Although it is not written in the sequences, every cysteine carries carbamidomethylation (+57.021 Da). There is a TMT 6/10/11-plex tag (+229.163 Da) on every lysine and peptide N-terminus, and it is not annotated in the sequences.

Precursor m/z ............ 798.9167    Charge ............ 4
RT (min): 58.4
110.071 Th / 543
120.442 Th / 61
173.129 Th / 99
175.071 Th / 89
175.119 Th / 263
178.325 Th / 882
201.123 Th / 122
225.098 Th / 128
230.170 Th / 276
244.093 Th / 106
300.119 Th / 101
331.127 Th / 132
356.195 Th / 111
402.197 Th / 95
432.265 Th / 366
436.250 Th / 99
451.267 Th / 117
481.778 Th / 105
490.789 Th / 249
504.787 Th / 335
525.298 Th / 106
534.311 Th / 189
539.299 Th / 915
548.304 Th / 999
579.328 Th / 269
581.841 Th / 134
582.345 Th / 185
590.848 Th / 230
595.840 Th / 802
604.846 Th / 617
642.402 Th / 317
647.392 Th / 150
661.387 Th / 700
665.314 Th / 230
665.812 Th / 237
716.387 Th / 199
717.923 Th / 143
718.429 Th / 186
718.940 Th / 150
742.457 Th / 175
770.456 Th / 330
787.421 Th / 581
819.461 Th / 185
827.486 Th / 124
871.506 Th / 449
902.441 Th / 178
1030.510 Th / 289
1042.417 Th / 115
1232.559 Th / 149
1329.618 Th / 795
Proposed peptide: TTPLQTHSIIISDQVPSDQDAHQYLR - near certain
Mass error: -1.2 ppm
Intensity explained: 76%
Backbone bonds with an ion: 18 of 25
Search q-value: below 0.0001
Taxon: Homo sapiens
Stretches of unproven order: T1-T2, P3-L4, S12-V15, S17-D18, Y24-L25
Ion assignments: 175.119 -> y1, 451.267 -> y3, 579.328 -> y4, 716.387 -> y5, 787.421 -> y6, 902.441 -> y7, 1030.510 -> y8, 1232.559 -> y10, 1329.618 -> y11, 665.314 -> y11^2+, 432.265 -> b2, 642.402 -> b4, 770.456 -> b5, 871.506 -> b6, 504.787 -> b7^2+, 548.304 -> b8^2+, 604.846 -> b9^2+, 661.387 -> b10^2+, 717.923 -> b11^2+, 539.299 -> b8-H2O^2+, 595.840 -> b9-H2O^2+, 173.129 -> int(SI-CO), 201.123 -> int(SI), 225.098 -> int(HS), 244.093 -> int(DQ), 300.119 -> int(PSD), 331.127 -> int(SDQ), 110.071 -> imm H, 230.170 -> cleaved tag, 665.812 -> y11^2+ isotope, 718.429 -> b11^2+ isotope

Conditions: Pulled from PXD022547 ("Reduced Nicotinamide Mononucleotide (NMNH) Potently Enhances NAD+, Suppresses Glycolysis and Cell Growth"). The sample was sourced from Homo sapiens. Recorded for this sample: material: cultured cells. Cleavage enzyme: trypsin. Fragmentation by HCD; spectra measured on Orbitrap Fusion Lumos.